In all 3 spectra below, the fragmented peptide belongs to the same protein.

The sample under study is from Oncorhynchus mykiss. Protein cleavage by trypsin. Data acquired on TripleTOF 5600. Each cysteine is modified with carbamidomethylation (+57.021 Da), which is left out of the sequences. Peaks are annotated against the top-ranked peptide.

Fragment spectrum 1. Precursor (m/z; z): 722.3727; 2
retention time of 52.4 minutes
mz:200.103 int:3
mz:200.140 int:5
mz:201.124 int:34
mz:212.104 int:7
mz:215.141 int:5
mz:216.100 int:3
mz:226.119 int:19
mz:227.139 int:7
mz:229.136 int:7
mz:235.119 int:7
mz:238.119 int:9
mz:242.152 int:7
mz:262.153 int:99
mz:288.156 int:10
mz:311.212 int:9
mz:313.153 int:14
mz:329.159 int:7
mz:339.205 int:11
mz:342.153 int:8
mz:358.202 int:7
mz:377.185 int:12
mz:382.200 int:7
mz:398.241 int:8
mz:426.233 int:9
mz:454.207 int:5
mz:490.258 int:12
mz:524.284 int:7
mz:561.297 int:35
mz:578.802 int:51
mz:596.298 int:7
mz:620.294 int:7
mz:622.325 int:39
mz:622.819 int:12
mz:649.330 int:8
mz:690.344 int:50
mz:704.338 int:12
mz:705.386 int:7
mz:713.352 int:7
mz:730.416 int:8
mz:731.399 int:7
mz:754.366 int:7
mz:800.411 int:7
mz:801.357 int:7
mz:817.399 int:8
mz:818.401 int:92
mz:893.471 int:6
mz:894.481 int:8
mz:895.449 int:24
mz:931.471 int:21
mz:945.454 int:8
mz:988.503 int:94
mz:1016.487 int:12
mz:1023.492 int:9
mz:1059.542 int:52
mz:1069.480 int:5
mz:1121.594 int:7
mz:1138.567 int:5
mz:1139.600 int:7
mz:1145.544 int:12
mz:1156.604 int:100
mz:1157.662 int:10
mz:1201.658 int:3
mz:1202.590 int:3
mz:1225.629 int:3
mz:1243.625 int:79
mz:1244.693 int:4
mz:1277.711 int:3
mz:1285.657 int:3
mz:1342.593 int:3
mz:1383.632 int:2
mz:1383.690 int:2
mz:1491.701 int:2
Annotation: [(262.153, "y2"), (377.185, "y3"), (490.258, "y4"), (561.297, "y5"), (690.344, "y6"), (818.401, "y7"), (931.471, "y8"), (988.503, "y9"), (1059.542, "y10"), (1156.604, "y11"), (578.802, "y11++"), (1243.625, "y12"), (622.325, "y12++"), (201.124, "b2"), (288.156, "b3"), (1138.567, "y11-H2O"), (1225.629, "y12-H2O"), (226.119, "PAG internal"), (242.152, "LQ internal"), (313.153, "SPAG internal"), (339.205, "PAGL internal")]
ID: TVSPAGLQEAIDSR
Probability: 0.99

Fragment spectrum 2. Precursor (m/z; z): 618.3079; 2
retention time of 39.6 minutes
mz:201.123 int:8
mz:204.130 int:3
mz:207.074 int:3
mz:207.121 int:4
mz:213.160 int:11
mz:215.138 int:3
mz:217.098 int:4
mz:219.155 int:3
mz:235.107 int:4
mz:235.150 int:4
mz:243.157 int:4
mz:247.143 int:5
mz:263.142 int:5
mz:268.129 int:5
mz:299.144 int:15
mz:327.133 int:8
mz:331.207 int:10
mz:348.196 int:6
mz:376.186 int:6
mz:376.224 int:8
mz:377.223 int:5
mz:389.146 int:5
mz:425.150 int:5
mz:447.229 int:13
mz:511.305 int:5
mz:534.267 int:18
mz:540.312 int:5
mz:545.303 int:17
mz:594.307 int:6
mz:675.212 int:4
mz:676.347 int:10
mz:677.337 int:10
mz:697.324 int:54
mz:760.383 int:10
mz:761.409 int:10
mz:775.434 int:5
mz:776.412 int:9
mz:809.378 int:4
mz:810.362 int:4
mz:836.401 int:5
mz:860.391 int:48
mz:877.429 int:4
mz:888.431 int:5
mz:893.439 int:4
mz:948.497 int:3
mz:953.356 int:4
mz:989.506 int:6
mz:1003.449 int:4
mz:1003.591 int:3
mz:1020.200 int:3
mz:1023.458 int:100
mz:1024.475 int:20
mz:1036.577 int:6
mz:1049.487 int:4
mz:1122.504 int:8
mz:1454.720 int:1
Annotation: [(447.229, "y5"), (534.267, "y6"), (697.324, "y7"), (860.391, "y8"), (1023.458, "y9"), (1122.504, "y10"), (213.160, "b2"), (376.224, "b3"), (263.142, "VY internal"), (327.133, "YY internal")]
ID: IVYYYSGSAGR
Probability: 0.99

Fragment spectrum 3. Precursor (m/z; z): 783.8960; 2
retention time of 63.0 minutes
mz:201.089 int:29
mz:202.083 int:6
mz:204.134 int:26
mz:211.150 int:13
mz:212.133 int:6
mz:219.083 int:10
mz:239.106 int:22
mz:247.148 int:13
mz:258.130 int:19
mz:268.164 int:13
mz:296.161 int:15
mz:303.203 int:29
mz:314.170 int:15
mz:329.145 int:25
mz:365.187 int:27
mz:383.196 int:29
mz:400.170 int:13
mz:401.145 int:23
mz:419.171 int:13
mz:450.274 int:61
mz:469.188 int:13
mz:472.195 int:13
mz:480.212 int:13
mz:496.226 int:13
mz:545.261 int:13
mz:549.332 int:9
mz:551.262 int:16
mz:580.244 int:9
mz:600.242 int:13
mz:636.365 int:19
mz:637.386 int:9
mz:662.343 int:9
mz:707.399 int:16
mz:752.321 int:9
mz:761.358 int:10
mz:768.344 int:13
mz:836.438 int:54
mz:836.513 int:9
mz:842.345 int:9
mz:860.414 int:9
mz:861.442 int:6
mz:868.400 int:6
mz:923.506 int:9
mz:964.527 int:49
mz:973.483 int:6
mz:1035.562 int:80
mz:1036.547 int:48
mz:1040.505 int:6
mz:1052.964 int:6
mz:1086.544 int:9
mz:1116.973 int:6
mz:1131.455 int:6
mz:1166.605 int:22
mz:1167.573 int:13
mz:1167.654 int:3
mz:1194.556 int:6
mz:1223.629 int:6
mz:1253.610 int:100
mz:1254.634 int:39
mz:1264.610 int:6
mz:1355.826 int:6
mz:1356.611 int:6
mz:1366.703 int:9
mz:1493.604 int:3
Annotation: [(204.134, "y2"), (303.203, "y3"), (450.274, "y4"), (549.332, "y5"), (636.365, "y6"), (707.399, "y7"), (836.438, "y8"), (964.527, "y9"), (1035.562, "y10"), (1166.605, "y11"), (1253.610, "y12"), (1366.703, "y13"), (201.089, "b2"), (314.170, "b3"), (1264.610, "b12"), (296.161, "b3-H2O"), (383.196, "b4-H2O"), (329.145, "AQE internal")]
ID: EAISMAQEASVFVGK
Probability: 0.99

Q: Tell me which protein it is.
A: Phosphoacetylglucosamine mutase (pgm3, A0A060VPT7).

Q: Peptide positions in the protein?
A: EAISMAQEASVFVGK (114-128), IVYYYSGSAGR (283-293), TVSPAGLQEAIDSR (474-487).

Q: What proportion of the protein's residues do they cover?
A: Sequence coverage: 40/544 residues, 7%.